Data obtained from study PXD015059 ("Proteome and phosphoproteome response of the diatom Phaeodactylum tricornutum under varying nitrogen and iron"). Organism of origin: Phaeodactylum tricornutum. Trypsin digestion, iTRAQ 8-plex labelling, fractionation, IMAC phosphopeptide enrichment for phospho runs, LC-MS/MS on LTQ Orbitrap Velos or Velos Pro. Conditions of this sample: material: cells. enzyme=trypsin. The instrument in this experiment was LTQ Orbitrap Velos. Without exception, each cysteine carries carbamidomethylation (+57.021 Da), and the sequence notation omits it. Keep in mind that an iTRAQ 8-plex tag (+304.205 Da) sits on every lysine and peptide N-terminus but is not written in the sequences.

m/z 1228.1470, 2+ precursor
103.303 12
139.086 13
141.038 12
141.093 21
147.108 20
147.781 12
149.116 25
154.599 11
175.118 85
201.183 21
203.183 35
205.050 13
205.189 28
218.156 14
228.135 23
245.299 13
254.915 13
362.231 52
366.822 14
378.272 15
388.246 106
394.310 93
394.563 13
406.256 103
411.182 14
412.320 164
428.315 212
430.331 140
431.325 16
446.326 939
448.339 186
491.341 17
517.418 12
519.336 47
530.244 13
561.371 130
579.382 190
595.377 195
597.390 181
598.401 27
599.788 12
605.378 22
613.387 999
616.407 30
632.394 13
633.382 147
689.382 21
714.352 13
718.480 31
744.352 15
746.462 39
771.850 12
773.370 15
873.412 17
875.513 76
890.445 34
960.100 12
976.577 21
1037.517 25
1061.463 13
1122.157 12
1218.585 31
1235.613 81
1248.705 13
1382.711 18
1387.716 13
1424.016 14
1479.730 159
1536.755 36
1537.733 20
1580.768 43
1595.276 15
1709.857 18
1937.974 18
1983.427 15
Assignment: TLNLQ(deam)TPFPTFGGSTGGWLR [98%]
Chemical formula: C106[13C]7H171N28[15N]O32; Mass error: -2.3 ppm; Explained intensity: 19%; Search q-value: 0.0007; From protein: Photosystem I reaction center subunit II (psaD, A0A6B9XSC4); Species: Phaeodactylum tricornutum; Neutral mass: 2454.279 Da
What each peak is: [(1479.730, "y14"), (633.382, "b3"), (406.256, "b1"), (175.118, "y1"), (1235.613, "y12"), (875.513, "b5"), (519.336, "b2"), (1580.768, "y15"), (746.462, "b4"), (890.445, "y9"), (1218.585, "y12-NH3"), (1037.517, "y10"), (976.577, "b6"), (689.382, "y6"), (1382.711, "y13"), (1709.857, "y16"), (491.341, "a2"), (873.412, "y9-NH3"), (378.272, "a1")]